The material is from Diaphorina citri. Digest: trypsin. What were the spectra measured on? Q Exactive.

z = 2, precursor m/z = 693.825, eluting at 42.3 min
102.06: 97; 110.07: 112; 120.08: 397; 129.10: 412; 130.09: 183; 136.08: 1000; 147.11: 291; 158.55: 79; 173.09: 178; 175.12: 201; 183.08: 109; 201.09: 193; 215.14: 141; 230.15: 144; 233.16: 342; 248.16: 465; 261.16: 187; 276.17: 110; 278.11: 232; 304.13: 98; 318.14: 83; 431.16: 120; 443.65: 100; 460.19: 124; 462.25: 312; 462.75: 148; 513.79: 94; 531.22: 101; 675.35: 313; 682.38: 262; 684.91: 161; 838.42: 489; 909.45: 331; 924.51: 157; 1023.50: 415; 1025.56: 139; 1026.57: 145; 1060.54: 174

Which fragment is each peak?
y1 +R at 175.12, y2 +T at 276.17, y3 +W at 462.25, y5 +NV at 675.35, y6 +Y at 838.42, y7 +A at 909.45, y8 +N at 1023.50, b2 +EA at 201.09, b2-H2O at 183.08, b5-H2O at 531.22, a1 at 102.06, a2 at 173.09, internal YN at 278.11, immonium Y at 136.08

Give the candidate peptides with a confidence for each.
EAYNAYNVWTR
Confidence: high